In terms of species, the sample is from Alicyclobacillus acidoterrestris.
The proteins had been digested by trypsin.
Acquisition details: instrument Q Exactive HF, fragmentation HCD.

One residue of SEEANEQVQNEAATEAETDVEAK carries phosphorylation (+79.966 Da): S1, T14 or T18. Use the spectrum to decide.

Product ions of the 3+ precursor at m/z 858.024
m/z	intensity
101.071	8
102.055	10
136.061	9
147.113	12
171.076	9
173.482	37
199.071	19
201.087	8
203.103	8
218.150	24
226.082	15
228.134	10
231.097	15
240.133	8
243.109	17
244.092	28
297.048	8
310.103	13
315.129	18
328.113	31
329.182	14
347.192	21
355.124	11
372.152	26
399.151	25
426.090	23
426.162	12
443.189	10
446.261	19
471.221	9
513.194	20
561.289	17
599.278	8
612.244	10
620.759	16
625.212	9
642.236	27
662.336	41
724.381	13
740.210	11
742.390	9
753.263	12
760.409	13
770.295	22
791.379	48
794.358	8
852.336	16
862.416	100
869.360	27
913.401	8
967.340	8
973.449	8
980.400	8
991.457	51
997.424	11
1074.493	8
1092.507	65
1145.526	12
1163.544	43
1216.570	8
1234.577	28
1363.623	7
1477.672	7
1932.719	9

Localized to S1: S(+79.97)EEANEQVQNEAATEAETDVEAK. Compatible with y10 at 1092.507, y11 at 1163.544 and y12 at 1234.577: S1. Not compatible: T14. Placement on S1 fits y8 at 862.416, y9 at 991.457 and y10 at 1092.507; placement on T18 does not.

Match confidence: 99%
Fragment ions: {"101.07": "imm Q", "102.06": "imm E", "147.11": "y1", "199.07": "b2-H3PO4", "201.09": "internal EA", "203.10": "internal TE-CO", "218.15": "y2", "226.08": "internal NE-H2O", "228.13": "internal QV", "231.10": "internal TE", "243.11": "internal QN", "244.09": "internal NE", "297.05": "b2", "315.13": "internal EAN", "328.11": "b3-H3PO4", "329.18": "y3-H2O", "347.19": "y3", "372.15": "internal NEQ", "399.15": "b4-H3PO4", "426.09": "b3", "443.19": "internal ANEQ", "446.26": "y4", "471.22": "internal NEQV", "513.19": "b5-H3PO4", "561.29": "y5", "642.24": "b6-H3PO4", "662.34": "y6", "740.21": "b6", "770.30": "b7-H3PO4", "791.38": "y7", "794.36": "y15-H2O^2", "862.42": "y8", "869.36": "b8-H3PO4", "967.34": "b8", "973.45": "y9-H2O", "991.46": "y9", "997.42": "b9-H3PO4", "1074.49": "y10-H2O", "1092.51": "y10", "1145.53": "y11-H2O", "1163.54": "y11", "1216.57": "y12-H2O", "1234.58": "y12", "1363.62": "y13", "1477.67": "y14"}